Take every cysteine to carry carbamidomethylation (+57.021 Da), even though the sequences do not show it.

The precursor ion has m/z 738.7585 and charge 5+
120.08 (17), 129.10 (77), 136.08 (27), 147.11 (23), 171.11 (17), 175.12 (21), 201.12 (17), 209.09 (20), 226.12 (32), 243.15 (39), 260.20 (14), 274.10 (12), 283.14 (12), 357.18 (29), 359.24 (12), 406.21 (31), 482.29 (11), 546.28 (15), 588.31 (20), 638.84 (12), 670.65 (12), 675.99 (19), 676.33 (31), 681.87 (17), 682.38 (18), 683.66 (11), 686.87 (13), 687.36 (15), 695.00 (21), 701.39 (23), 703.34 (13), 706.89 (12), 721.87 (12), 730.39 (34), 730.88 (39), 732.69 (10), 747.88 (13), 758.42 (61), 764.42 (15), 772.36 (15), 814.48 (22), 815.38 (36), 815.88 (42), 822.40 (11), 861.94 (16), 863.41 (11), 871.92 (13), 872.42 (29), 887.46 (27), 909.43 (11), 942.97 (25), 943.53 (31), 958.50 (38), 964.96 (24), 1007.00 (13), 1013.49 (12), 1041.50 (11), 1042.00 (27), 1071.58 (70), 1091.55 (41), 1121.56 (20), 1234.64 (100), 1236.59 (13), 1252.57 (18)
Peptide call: KISENSYSLDDLEIGPGQLSSSTFDSEKN(+0.98)ESRR
Confidence in the match: 0.85
Not ruled out: nothing close
Monoisotopic mass: 3688.7340 Da
Matched intensity: 23%
Bond coverage: 11 of 32
Taxon: Homo sapiens
Order taken from the database: K1-Y7, L9-D11, L12-E13, G17-Q18, S21-R32
Fragment matches:
ion	m/z
y1 +R	175.12
y13++	772.36
y14++ +S	815.88
y15++ +L	872.42
y17++ +GQ	964.96
y18++ +P	1013.49
y18+++	675.99
y19++ +G	1042.00
y19+++	695.00
y20+++ +I	732.69
b7	822.40
b8 +S	909.43
b11 +LDD	1252.57
y11-H2O++	676.33
y15-H2O++	863.41
int(PGQ)	283.14
immonium F	120.08
immonium Y	136.08

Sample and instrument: Species: Homo sapiens. Conditions of this sample: clinical group: histologically normal; time: fetal; material: gut; extract: basic reversed-phase peptide fractionation; method: basic reversed-phase fractionation, LTQ Orbitrap Elite; fraction: 10. The digest was prepared with trypsin. The experiment used HCD for fragmentation.